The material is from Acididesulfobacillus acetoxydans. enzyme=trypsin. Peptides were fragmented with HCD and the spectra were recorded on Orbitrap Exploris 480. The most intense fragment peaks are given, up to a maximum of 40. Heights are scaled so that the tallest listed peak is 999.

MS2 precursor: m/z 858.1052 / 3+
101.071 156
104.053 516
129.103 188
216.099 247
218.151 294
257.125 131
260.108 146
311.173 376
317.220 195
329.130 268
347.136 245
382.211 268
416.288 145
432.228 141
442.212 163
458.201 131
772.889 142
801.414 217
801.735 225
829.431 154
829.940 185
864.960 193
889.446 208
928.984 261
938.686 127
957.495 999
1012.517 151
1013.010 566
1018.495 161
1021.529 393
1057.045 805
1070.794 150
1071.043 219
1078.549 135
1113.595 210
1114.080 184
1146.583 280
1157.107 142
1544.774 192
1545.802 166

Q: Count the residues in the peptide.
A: Peptide length = 26 residues.

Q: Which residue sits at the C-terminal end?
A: K (lysine).

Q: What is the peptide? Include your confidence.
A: GAMSLAQGGAALANNVKEGWDDVVAK
Est. probability: 0.99
Close rivals: none found

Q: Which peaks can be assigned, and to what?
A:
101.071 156 a2+
104.053 516 imm(M)
129.103 188 y1-H2O+
216.099 247 unassigned
218.151 294 y2+
257.125 131 int(AQG)
260.108 146 b3+
311.173 376 unassigned
317.220 195 y3+
329.130 268 b4-H2O+
347.136 245 b4+
382.211 268 unassigned
416.288 145 y4+
432.228 141 unassigned
442.212 163 b5-H2O+
458.201 131 unassigned
772.889 142 y14++
801.414 217 unassigned
801.735 225 unassigned
829.431 154 y15++
829.940 185 y15++ isotope
864.960 193 y16++
889.446 208 y8+
928.984 261 y18++
938.686 127 unassigned
957.495 999 y19++
1012.517 151 y20-H2O++
1013.010 566 y20-NH3++
1018.495 161 y9+
1021.529 393 y20++
1057.045 805 y21++
1070.794 150 unassigned
1071.043 219 unassigned
1078.549 135 unassigned
1113.595 210 y22++
1114.080 184 unassigned
1146.583 280 y10+
1157.107 142 y23++
1544.774 192 y14+
1545.802 166 unassigned

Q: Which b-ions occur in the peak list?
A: b3 and b4.

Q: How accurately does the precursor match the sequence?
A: Since the calculated m/z is 858.0990, the error works out to +7.2 ppm.